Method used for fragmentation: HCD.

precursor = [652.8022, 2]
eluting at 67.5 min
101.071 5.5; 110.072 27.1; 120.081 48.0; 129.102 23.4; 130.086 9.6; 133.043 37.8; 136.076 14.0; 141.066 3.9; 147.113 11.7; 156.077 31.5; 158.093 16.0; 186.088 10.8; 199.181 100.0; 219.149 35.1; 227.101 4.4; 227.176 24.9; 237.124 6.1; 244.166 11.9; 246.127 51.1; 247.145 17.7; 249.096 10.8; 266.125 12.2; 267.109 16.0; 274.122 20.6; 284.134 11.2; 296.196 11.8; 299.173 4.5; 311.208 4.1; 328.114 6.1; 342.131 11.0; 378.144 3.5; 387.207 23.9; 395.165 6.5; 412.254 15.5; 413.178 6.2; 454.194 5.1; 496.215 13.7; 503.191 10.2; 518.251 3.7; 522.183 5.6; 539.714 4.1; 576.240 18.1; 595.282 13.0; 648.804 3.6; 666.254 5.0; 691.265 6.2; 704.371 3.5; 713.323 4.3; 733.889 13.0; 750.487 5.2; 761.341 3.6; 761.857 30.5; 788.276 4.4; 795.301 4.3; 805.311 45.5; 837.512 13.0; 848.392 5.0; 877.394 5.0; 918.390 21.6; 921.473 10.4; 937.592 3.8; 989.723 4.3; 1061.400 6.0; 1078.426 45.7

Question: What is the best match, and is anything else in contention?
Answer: LIC[Carbamidomethyl]INDYEQH
How sure: 99%
Lower-ranked matches: -

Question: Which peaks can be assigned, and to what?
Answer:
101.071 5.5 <Imm-Q>; 110.072 27.1 <Imm-H>; 120.081 48.0 <n/a>; 129.102 23.4 <n/a>; 130.086 9.6 <n/a>; 133.043 37.8 <Imm-C(cam)>; 136.076 14.0 <Imm-Y>; 141.066 3.9 <n/a>; 147.113 11.7 <n/a>; 156.077 31.5 <y1>; 158.093 16.0 <n/a>; 186.088 10.8 <n/a>; 199.181 100.0 <a2>; 219.149 35.1 <n/a>; 227.101 4.4 <n/a>; 227.176 24.9 <b2>; 237.124 6.1 <n/a>; 244.166 11.9 <n/a>; 246.127 51.1 <IC[Carbamidomethyl]-CO internal>; 247.145 17.7 <n/a>; 249.096 10.8 <n/a>; 266.125 12.2 <y2-H2O>; 267.109 16.0 <y2-NH3>; 274.122 20.6 <IC[Carbamidomethyl] internal>; 284.134 11.2 <y2>; 296.196 11.8 <n/a>; 299.173 4.5 <n/a>; 311.208 4.1 <n/a>; 328.114 6.1 <n/a>; 342.131 11.0 <n/a>; 378.144 3.5 <n/a>; 387.207 23.9 <b3>; 395.165 6.5 <y3-H2O>; 412.254 15.5 <n/a>; 413.178 6.2 <y3>; 454.194 5.1 <n/a>; 496.215 13.7 <n/a>; 503.191 10.2 <C[Carbamidomethyl]IND internal>; 518.251 3.7 <n/a>; 522.183 5.6 <NDYE internal>; 539.714 4.1 <y8++>; 576.240 18.1 <y4>; 595.282 13.0 <n/a>; 648.804 3.6 <n/a>; 666.254 5.0 <n/a>; 691.265 6.2 <y5>; 704.371 3.5 <n/a>; 713.323 4.3 <n/a>; 733.889 13.0 <n/a>; 750.487 5.2 <n/a>; 761.341 3.6 <n/a>; 761.857 30.5 <n/a>; 788.276 4.4 <y6-NH3>; 795.301 4.3 <n/a>; 805.311 45.5 <y6>; 837.512 13.0 <n/a>; 848.392 5.0 <n/a>; 877.394 5.0 <n/a>; 918.390 21.6 <y7>; 921.473 10.4 <n/a>; 937.592 3.8 <n/a>; 989.723 4.3 <n/a>; 1061.400 6.0 <y8-NH3>; 1078.426 45.7 <y8>

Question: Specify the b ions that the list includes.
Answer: b2 and b3.

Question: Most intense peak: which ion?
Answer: m/z 199.181 = a2; the first 2 residues (LI), charge 1+, minus CO.